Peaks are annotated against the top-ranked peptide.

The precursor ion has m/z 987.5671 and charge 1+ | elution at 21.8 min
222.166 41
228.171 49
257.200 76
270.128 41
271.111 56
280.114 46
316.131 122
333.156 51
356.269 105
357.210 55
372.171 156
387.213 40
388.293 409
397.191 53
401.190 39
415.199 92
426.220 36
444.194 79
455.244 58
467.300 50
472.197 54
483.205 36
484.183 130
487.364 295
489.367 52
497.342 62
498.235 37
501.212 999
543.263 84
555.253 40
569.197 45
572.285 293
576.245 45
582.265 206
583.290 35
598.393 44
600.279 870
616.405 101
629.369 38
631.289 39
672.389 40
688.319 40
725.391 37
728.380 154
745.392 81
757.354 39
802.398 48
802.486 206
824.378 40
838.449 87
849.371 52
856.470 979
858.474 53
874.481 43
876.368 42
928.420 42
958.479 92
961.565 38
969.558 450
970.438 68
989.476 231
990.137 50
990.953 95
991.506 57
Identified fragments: y3 at 388.293, y4 at 487.364, y5 at 616.405, y6 at 802.486, b3 at 372.171, b4 at 501.212, b5 at 600.279, b6 at 728.380, b7 at 856.470, y5-H2O at 598.393, b4-H2O at 483.205, b4-NH3 at 484.183, b5-H2O at 582.265, a5 at 572.285, precursor-H2O at 969.558, int VK at 228.171, int KK at 257.200, int WE at 316.131, int VKK at 356.269, int EVK at 357.210, int WEV-H2O at 397.191, int WEV at 415.199, int QWE at 444.194, int QWEV at 543.263
Rank 1: GQWEVKKI
How sure: almost certain, 99%
PTMs: none
Monoisotopic mass: 986.5549 Da
Share of listed intensity explained: 73%
Backbone bonds with an ion: 6 of 7
Source protein: Protein SEC13 homolog (SEC13, P55735)

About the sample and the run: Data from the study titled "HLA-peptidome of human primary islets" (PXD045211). The biological source of the sample is Homo sapiens. Protease digestion: not performed. The instrument used was timsTOF SCP.